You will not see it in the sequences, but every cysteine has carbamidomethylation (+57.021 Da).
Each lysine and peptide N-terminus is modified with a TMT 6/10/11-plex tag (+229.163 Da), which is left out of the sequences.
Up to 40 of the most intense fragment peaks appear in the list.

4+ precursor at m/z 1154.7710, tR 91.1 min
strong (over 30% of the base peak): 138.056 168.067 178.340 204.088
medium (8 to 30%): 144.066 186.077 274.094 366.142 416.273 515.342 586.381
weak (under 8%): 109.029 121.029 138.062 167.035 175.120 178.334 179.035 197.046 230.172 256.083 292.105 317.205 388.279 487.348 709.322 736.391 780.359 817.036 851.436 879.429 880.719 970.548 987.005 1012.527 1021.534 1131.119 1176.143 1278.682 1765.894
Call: no peptide assigned
Precursor neutral mass: 4615.055 Da

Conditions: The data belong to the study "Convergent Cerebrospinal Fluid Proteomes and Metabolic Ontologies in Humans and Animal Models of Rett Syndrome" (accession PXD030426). Species listed for the study: Homo sapiens and Rattus norvegicus. The study compares proteomes of wild type and Mecp2 knockout rat cortex, hippocampus and cerebrospinal fluid at postnatal day 25, cerebrospinal fluid of Rett syndrome patients before and after recombinant IGF-1 treatment, and LUHMES neurons carrying Mecp2 knockout or disease-associated point mutations. Tissue and cell samples were TMT-labelled; cerebrospinal fluid was measured label-free. Only two TMT pooled runs are deposited here. Protease used: trypsin. Fragmentation was carried out by HCD, with Orbitrap Fusion Lumos as the instrument.